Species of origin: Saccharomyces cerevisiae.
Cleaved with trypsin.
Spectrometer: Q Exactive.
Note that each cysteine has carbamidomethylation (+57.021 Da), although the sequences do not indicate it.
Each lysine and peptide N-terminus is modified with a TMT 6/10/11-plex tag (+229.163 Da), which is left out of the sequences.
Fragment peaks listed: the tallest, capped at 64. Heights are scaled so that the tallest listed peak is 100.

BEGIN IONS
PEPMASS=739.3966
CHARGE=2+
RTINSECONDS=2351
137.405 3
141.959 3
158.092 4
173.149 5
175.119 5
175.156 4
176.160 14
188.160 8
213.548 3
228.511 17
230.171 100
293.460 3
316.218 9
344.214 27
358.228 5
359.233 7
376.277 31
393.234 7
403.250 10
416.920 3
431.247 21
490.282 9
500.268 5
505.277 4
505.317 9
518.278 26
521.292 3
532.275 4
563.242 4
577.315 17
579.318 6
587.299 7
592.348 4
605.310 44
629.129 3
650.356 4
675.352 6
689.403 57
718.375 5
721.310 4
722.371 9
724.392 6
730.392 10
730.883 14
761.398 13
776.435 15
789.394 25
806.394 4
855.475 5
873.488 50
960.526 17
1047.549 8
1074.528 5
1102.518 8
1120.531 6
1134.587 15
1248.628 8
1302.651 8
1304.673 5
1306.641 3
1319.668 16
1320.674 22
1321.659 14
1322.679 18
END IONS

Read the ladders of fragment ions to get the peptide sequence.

The precursor sits at m/z 739.3966 with charge 2+, so the neutral mass is 1476.779 Da.

From the C-terminus, the y series, with water plus one proton (19.018) as its origin:
y1 376.277: +357.259 = K(+229.16)
y2 505.317: +129.040 = E
y3 592.348: +87.031 = S
y4 689.403: +97.055 = P
y5 776.435: +87.032 = S
y6 873.488: +97.053 = P
y7 960.526: +87.038 = S
y8 1047.549: +87.023 = S
y9 1134.587: +87.038 = S
Gap between the last y ion and the whole peptide (MH+): 343.20 = N with the terminal +229.16

b series | from N-terminus | start H+ (1.007):
b1 344.214: +343.207 = N with the terminal +229.16
b2 431.247: +87.033 = S
b3 518.278: +87.031 = S
b4 605.310: +87.032 = S
b6 789.394: +184.084 = maybe P + S; order not shown
b? 1102.518: +313.124 = a gap (residues unknown)
The gap from the last b ion to the whole peptide (MH+, less water) is 357.26, which corresponds to K(+229.16)

Match: NSSSPSPSEK, calculated mass 1476.783 Da.

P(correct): 0.99
Peak annotations:
376.28  y1
505.32  y2
592.35  y3
689.40  y4
776.44  y5
873.49  y6
960.53  y7
1047.55  y8
1134.59  y9
344.21  b1
431.25  b2
518.28  b3
605.31  b4
789.39  b6
1102.52  b9
855.48  y6-H2O
500.27  b3-H2O
587.30  b4-H2O
316.22  a1
403.25  a2
490.28  a3
577.32  a4
761.40  a6
1074.53  a9
730.39  parent-H2O²⁺
730.88  parent-NH3²⁺
230.17  cleaved tag